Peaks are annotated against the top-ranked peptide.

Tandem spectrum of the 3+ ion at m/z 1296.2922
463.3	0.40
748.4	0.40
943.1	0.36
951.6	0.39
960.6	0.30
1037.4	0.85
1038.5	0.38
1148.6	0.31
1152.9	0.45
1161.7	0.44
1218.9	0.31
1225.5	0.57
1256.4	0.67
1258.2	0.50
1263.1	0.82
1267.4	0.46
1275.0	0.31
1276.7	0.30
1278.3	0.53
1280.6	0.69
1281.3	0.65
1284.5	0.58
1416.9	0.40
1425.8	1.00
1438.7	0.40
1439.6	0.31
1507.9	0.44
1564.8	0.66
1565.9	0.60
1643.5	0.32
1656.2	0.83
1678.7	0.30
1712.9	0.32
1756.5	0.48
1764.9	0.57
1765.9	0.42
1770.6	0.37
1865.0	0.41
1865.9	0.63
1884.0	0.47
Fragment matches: y2 at 463.3, y7 at 960.6, y9 at 1148.6, y14 at 1507.9, y15 at 1564.8, y18++ at 951.6, b11 at 1643.5, b19++ at 1218.9, b29++ at 1656.2, b30++ at 1712.9, b31++ at 1756.5, y17 or y31++ at 1764.9, y15 isotope at 1565.9
Proposed sequence: (tmt)-EC(cam)EN(deam)C(cam)DC(cam)LQGFQLTHSLGGGTGSGMGTLLISK(tmt) (weak); alternatively (tmt)-EC(cam)ENC(cam)DC(cam)LQ(deam)GFQLTHSLGGGTGSGMGTLLISK(tmt) (very weak); alternatively (tmt)-EC(cam)ENC(cam)DC(cam)LQGFQ(deam)LTHSLGGGTGSGMGTLLISK(tmt) (very weak)
The peaks do not settle the modification site.
Observed mass: 3885.855 Da

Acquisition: The sample analysed here came from Mus musculus. Digest: trypsin. Dissociation method: CID. Fragments were measured at unit resolution, so match them within 0.5 m/z.